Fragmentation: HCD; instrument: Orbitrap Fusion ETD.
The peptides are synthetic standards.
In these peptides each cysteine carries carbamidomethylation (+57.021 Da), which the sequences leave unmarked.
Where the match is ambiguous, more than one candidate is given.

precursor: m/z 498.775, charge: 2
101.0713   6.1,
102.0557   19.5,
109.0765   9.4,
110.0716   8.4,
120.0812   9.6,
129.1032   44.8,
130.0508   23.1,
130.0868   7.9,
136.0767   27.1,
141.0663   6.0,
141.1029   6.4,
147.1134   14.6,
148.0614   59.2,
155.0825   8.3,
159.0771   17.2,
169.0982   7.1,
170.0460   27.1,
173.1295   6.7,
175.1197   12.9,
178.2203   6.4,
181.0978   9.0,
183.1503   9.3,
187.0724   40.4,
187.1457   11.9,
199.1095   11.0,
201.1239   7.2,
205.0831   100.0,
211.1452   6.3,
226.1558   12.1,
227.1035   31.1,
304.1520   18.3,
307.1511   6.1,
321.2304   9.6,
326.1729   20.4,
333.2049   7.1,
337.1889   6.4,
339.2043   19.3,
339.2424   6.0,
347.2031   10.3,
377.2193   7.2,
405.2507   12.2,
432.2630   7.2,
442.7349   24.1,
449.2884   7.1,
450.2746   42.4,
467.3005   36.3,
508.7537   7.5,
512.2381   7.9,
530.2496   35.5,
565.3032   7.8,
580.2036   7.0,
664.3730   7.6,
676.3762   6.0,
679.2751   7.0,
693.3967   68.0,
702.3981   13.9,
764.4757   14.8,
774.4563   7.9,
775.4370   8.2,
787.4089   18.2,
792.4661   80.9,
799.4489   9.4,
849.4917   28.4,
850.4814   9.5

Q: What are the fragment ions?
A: 148.0614 (y1) | 205.0831 (y2) | 304.1520 (y3) | 530.2496 (y5) | 226.1558 (b2) | 339.2424 (b3) | 467.3005 (b4) | 693.3967 (b6) | 347.2031 (b6++) | 792.4661 (b7) | 849.4917 (b8) | 130.0508 (y1-H2O) | 187.0724 (y2-H2O) | 512.2381 (y5-H2O) | 321.2304 (b3-H2O) | 449.2884 (b4-H2O) | 450.2746 (b4-NH3) | 676.3762 (b6-NH3) | 774.4563 (b7-H2O) | 775.4370 (b7-NH3) | 764.4757 (a7) | 183.1503 (PL-CO internal) | 199.1095 (PE-CO internal) | 211.1452 (PL internal) | 227.1035 (PE internal) | 326.1729 (PEV internal) | 339.2043 (PLQ internal) | 565.3032 (PLQPE internal) | 664.3730 (PLQPEV internal) | 101.0713 (Imm-Q) | 102.0557 (Imm-E) | 850.4814 (b8 isotope)

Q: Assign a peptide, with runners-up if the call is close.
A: KPLQPEVGE, probability 0.99

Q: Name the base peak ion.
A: m/z 205.0831 = y2; the last 2 residues (GE), charge 1+.

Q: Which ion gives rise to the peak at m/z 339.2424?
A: At m/z 339.2424: b3, corresponding to the first 3 residues (KPL), charge 1+.

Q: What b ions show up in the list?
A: b2, b3, b4, b6, b7 and b8.

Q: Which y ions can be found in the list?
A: y1, y2, y3 and y5.